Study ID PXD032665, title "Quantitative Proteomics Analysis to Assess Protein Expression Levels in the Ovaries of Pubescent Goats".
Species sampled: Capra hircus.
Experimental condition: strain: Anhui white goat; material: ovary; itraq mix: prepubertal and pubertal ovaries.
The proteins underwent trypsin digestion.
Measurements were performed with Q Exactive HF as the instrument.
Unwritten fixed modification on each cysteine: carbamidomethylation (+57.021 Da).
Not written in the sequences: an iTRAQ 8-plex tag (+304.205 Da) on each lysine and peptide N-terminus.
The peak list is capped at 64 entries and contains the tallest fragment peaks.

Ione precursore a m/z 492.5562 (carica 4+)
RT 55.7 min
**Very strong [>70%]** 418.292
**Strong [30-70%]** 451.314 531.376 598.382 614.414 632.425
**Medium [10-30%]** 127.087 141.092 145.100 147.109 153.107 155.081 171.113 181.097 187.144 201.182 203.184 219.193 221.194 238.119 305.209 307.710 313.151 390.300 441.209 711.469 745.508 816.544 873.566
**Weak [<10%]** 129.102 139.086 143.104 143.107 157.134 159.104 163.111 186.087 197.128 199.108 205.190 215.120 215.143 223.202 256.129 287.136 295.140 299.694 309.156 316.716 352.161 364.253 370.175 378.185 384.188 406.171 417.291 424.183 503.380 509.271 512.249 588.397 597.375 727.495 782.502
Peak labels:
- 451.314: y1
- 598.382: y2
- 299.694: y2^2
- 711.469: y3
- 782.502: y4
- 418.292: b1
- 531.376: b2
- 632.425: b3
- 745.508: b4
- 816.544: b5
- 873.566: b6
- 614.414: b3-H2O
- 727.495: b4-H2O
- 390.300: a1
- 503.380: a2
- 127.087: int. GP-CO
- 155.081: int. GP
- 171.113: int. PT-CO
- 181.097: int. PT-H2O
- 186.087: int. NA
- 199.108: int. PT
- 238.119: int. GPT-H2O
- 256.129: int. GPT
- 287.136: int. TNA
- 295.140: int. PTN-H2O
- 313.151: int. PTN
- 384.188: int. PTNA
- 305.209: whole tag
Interpretation: IITLAGPTNAIFK (prob. 99%)
Chemical formula: C78[13C]14H155N21[15N]2O23 | Calculated monoisotopic mass: 1966.2077 Da | Precursor neutral mass: 1966.196 Da | Order taken from the database: P7-N9